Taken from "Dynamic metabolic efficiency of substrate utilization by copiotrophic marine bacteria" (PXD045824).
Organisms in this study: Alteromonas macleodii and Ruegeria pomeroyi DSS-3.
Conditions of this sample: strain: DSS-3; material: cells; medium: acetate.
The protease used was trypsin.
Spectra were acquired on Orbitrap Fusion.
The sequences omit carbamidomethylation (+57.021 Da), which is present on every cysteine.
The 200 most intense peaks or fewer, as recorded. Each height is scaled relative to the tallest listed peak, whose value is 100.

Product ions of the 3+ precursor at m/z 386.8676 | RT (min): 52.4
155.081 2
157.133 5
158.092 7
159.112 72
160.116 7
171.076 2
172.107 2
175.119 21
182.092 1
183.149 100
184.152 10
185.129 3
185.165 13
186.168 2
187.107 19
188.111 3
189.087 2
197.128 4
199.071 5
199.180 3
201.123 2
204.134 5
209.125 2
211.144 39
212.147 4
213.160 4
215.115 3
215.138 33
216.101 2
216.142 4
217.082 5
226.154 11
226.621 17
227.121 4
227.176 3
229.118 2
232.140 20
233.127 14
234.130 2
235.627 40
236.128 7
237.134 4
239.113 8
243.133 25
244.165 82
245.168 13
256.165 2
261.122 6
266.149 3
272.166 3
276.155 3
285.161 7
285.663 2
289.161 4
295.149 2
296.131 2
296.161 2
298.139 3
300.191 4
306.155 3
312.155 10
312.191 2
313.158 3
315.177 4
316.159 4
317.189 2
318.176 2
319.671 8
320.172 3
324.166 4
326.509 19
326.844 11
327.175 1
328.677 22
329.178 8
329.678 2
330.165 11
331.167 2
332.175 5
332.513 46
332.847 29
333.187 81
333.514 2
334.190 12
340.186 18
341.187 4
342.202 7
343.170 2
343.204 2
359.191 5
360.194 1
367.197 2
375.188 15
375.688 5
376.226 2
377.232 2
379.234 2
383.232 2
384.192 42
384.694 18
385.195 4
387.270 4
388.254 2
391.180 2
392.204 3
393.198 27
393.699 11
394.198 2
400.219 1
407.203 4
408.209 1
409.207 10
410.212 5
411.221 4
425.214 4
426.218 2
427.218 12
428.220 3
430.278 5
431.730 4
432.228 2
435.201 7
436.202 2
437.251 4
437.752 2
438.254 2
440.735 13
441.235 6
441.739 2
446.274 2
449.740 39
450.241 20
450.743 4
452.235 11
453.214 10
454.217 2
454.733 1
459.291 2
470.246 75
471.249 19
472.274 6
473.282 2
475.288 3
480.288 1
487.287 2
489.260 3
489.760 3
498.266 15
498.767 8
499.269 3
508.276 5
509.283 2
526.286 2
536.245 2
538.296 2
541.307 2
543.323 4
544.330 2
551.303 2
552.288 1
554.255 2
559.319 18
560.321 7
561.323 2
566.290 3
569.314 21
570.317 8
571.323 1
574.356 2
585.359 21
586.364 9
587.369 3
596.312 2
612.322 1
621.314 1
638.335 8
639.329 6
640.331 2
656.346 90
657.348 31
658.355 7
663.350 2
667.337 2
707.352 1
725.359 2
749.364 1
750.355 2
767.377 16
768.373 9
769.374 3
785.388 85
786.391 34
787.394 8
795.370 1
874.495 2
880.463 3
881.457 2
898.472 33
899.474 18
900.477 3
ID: YPLESVHTGR
Assignment confidence: 99%
Elemental formula: C51H79N15O16 | Theoretical neutral mass: 1157.5829 Da | Intensity explained: 76% | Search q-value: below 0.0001 | Measured neutral mass: 1157.581 Da | Order not fixed by the main ion series: none
Fragment assignments: 158.092 [y1-NH3], 159.112 [internal-SV-CO], 160.116 [internal-SV-CO iso1], 175.119 [y1], 183.149 [internal-PL-CO], 184.152 [internal-PL-CO iso1], 187.107 [internal-SV], 188.111 [internal-SV iso1], 189.087 [internal-ES-CO], 199.071 [internal-ES-H2O], 211.144 [internal-PL], 212.147 [internal-PL iso1], 215.115 [y2-NH3], 215.138 [internal-LE-CO], 216.142 [internal-LE-CO iso1], 217.082 [internal-ES], 226.621 [y4-H2O++], 227.121 [y4-H2O++ iso1], 232.140 [y2], 233.127 [a2], 234.130 [a2 iso1], 235.627 [y4++], 236.128 [y4++ iso1], 237.134 [internal-VH], 239.113 [internal-HT], 243.133 [internal-LE], 261.122 [b2], 276.155 [y5-H2O++], 285.161 [y5++], 285.663 [y5++ iso1], 306.155 [internal-SVH-H2O], 312.155 [internal-LES-H2O], 313.158 [internal-LES-H2O iso1], 315.177 [y3-H2O], 316.159 [y3-NH3], 319.671 [y6-H2O++], 320.172 [y6-H2O++ iso1], 324.166 [internal-SVH], 328.677 [y6++], 329.178 [y6++ iso1], 329.678 [y6++ iso2], 330.165 [internal-LES], 331.167 [internal-LES iso1], 332.513 [y9+++], 332.847 [y9+++ iso1], 333.187 [y3], 334.190 [y3 iso1], 340.186 [internal-PLE], 341.187 [internal-PLE iso1], 384.192 [y7-H2O++], 384.694 [y7-H2O++ iso1], 385.195 [y7-H2O++ iso2], 393.198 [y7++], 393.699 [y7++ iso1], 394.198 [y7++ iso2], 425.214 [internal-SVHT], 426.218 [internal-SVHT iso1], 427.218 [internal-PLES], 428.220 [internal-PLES iso1], 440.735 [y8-H2O++], 441.235 [y8-H2O++ iso1], 441.739 [y8-H2O++ iso2], 449.740 [y8++], 450.241 [y8++ iso1], 450.743 [y8++ iso2], 452.235 [y4-H2O], 453.214 [y4-NH3], 454.217 [y4-NH3 iso1], 470.246 [y4], 471.249 [y4 iso1], 489.260 [y9-H2O++], 489.760 [y9-H2O++ iso1], 498.266 [y9++], 498.767 [y9++ iso1], 499.269 [y9++ iso2], 526.286 [internal-PLESV], 551.303 [y5-H2O], 552.288 [y5-NH3], 569.314 [y5], 570.317 [y5 iso1], 571.323 [y5 iso2], 638.335 [y6-H2O], 656.346 [y6], 657.348 [y6 iso1], 658.355 [y6 iso2], 767.377 [y7-H2O], 785.388 [y7], 786.391 [y7 iso1], 787.394 [y7 iso2], 880.463 [y8-H2O], 898.472 [y8], 899.474 [y8 iso1], 900.477 [y8 iso2]